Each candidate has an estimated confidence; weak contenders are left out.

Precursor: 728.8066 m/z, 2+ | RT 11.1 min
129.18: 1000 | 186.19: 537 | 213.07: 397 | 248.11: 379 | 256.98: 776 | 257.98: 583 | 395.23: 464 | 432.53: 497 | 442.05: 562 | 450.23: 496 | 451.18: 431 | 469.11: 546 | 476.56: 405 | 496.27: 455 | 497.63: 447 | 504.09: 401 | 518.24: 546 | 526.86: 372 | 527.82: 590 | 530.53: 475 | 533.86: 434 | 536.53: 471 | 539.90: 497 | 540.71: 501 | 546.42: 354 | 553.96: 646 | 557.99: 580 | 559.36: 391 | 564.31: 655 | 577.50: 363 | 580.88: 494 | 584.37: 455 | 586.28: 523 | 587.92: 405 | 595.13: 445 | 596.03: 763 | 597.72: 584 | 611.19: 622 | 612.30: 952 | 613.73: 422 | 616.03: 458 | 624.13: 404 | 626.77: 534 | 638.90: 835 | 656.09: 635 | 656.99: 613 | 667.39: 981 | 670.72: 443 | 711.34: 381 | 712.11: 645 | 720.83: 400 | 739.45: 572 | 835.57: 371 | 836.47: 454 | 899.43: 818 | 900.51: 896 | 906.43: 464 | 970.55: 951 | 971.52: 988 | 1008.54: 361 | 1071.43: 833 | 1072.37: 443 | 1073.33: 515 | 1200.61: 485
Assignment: AGQETAC[+57.0215]QDTM[+15.9949]TK, probability 0.99
PTMs: carbamidomethylation on C7 and oxidation on M11
Formula: C55H93N17O25S2
Calculated mass: 1455.5970 Da
Precursor error: +1.1 ppm
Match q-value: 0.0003
Measured neutral mass: 1455.599 Da
Peak assignments: 129.18 is b2, 248.11 is y2, 256.98 is b3, 395.23 is y3, 450.23 is y7++, 496.27 is y4, 536.53 is y9++, 611.19 is y5, 739.45 is y6, 899.43 is y7, 970.55 is y8, 1071.43 is y9, 1072.37 is y9 iso1, 1200.61 is y10

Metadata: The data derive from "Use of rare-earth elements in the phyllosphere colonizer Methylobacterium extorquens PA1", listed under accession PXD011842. Organism of origin: Methylorubrum extorquens PA1. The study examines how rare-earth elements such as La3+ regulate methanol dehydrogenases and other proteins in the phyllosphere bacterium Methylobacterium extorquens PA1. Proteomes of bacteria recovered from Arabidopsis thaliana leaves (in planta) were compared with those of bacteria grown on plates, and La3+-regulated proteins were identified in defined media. Conditions of this sample: strain: PA1; material: bacterial cells. Enzyme: trypsin. Recorded with HCD fragmentation (instrument: Orbitrap Fusion). Low-resolution MS/MS; allow 0.5 m/z on fragment masses.